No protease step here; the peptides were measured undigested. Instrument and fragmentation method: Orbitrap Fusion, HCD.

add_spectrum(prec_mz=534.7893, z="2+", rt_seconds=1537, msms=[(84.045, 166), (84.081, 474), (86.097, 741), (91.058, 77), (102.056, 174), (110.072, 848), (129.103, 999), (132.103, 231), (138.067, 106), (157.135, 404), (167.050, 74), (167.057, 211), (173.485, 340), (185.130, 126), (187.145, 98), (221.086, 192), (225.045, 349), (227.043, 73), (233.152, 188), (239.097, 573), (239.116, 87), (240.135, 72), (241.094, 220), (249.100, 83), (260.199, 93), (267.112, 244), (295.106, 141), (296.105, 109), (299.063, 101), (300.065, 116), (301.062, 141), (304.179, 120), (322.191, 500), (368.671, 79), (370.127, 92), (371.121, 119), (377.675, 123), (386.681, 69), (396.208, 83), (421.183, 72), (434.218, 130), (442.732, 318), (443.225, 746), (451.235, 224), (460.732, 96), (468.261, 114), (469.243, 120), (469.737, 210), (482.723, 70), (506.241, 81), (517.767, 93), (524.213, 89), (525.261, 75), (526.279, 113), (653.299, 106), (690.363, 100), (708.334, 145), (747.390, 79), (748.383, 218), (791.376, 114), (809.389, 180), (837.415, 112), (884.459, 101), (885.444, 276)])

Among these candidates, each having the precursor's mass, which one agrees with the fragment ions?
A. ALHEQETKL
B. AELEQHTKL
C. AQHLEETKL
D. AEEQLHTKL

A = ALHEQETKL.

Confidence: 0.99
Matched peaks: 84.045 [imm(E-H2O)], 84.081 [imm(K-NH3)], 86.097 [imm(L/I)], 102.056 [imm(E)], 110.072 [imm(H)], 132.103 [y(1)], 157.135 [a(2)], 185.130 [b(2)], 260.199 [y(2)], 304.179 [b(3)-H2O], 322.191 [b(3)], 434.218 [y(7)-NH3++], 442.732 [y(7)++], 451.235 [b(4)], 460.732 [b(8)-NH3++], 469.243 [b(8)++], 524.213 [HEQE internal], 526.279 [prec-NH3++], 708.334 [b(6)], 747.390 [y(6)], 791.376 [b(7)-H2O], 809.389 [b(7)], 884.459 [y(7)]